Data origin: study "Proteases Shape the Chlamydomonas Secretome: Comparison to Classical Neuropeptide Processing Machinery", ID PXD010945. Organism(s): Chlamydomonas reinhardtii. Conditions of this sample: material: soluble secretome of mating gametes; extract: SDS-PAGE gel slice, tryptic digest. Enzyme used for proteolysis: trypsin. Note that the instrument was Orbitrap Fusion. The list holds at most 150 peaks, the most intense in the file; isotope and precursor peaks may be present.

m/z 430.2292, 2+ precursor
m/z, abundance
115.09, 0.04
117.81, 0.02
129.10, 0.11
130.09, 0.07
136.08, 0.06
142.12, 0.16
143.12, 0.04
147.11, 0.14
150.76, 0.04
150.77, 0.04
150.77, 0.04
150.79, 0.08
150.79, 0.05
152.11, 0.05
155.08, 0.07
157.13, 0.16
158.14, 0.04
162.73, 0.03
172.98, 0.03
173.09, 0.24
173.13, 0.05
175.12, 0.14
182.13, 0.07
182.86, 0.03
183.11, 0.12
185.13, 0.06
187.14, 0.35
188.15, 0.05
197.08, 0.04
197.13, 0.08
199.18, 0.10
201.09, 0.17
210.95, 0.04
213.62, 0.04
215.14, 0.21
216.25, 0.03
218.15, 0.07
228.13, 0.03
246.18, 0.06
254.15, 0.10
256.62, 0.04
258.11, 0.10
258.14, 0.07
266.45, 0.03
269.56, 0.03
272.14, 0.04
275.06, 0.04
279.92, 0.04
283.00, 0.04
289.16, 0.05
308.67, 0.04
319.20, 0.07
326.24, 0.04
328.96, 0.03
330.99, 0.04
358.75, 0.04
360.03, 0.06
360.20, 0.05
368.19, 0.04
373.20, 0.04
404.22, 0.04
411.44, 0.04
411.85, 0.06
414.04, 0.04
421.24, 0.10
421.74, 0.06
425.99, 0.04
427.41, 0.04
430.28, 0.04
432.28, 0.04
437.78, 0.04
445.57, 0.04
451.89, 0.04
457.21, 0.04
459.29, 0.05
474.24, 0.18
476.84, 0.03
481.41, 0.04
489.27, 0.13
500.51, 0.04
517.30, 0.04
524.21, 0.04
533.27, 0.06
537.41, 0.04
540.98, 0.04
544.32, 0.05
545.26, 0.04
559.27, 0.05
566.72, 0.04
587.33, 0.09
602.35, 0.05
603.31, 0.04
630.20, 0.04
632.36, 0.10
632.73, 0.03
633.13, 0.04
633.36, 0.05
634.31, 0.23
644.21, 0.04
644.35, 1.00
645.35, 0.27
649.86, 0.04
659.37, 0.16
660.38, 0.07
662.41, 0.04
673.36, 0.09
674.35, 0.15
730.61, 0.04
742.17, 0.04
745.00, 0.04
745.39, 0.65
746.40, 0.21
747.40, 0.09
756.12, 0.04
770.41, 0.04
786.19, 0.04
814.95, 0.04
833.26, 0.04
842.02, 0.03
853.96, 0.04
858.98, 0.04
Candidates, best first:
* AEGLGGEVK - high
Formula: C36H62N10O14
Calculated mass: 858.4447 Da
Precursor error: -1.0 ppm
Share of listed intensity explained: 14%
Source protein: Glutamyl-tRNA(Gln) amidotransferase subunit A, chloroplastic/mitochondrial (GATA, A8IIN4)
Protein's organism: Chlamydomonas reinhardtii
Precursor neutral mass: 858.444 Da
Order not fixed by the main ion series: A1-E2, G5-E7
Ion assignments: 147.11 -> y(1)+, 246.18 -> y(2)+, 489.27 -> y(5)+, 602.35 -> y(6)+, 659.37 -> y(7)+, 201.09 -> b(2)+, 258.11 -> b(3)+, 129.10 -> y(1)-H2O+, 130.09 -> y(1)-NH3+, 770.41 -> y(8)-H2O+, 173.09 -> a(2)+, 660.38 -> y(7)+ M+1
Likely also present: LLTEAGTR/2 at m/z 430.74, with 175.12 -> y(1)+, 404.22 -> y(4)+, 533.27 -> y(5)+, 634.31 -> y(6)+, 747.40 -> y(7)+